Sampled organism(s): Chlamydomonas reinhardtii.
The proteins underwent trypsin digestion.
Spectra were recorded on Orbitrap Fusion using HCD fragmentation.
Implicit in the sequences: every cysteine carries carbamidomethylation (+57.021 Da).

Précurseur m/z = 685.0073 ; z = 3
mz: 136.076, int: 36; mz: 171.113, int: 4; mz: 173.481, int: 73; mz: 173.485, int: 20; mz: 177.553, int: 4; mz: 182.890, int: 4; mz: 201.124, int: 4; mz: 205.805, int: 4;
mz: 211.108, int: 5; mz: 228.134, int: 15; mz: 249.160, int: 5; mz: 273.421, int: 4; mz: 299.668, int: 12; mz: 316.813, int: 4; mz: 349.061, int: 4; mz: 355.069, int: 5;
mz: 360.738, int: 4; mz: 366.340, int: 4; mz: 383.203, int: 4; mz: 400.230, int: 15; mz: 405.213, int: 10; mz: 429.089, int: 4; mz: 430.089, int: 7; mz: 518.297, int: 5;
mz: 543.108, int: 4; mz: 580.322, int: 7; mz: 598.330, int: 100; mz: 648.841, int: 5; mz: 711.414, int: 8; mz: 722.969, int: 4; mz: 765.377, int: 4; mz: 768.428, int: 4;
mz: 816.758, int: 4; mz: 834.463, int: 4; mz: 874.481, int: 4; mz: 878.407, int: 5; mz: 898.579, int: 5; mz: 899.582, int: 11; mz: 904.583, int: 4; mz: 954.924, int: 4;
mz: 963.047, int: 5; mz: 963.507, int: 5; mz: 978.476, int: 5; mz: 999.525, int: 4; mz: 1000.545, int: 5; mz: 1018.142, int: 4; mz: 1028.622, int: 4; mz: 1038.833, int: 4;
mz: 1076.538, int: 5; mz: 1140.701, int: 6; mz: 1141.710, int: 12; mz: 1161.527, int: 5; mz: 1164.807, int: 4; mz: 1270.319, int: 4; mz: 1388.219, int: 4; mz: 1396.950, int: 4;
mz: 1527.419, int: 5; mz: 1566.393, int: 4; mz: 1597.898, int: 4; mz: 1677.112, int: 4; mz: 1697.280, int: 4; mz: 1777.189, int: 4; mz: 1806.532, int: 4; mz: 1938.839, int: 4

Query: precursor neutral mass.
2052.000 Da [(m/z − 1.00728) × 3].

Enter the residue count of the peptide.
17 amino acid residues.

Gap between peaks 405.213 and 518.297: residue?
Peak-to-peak difference 113.084; matches leucine or isoleucine (L/I), residue mass 113.084.

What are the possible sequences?
  IYQLMDNVDSYIPTPQR, probability 0.99

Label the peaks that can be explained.
136.076 -> imm Y, 249.160 -> a(2), 299.668 -> y(5)(2+), 383.203 -> y(3)-NH3, 400.230 -> y(3), 405.213 -> b(3), 518.297 -> b(4), 580.322 -> y(5)-H2O, 598.330 -> y(5), 711.414 -> y(6), 874.481 -> y(7), 878.407 -> b(7), 1076.538 -> y(9), 1161.527 -> b(10)-H2O

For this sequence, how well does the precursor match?
Expected m/z 685.0068; deviation +0.7 ppm.

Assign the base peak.
m/z 598.330 is assigned as y(5), that is, the last 5 residues (PTPQR), charge 1+.

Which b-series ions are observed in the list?
b3, b4 and b7.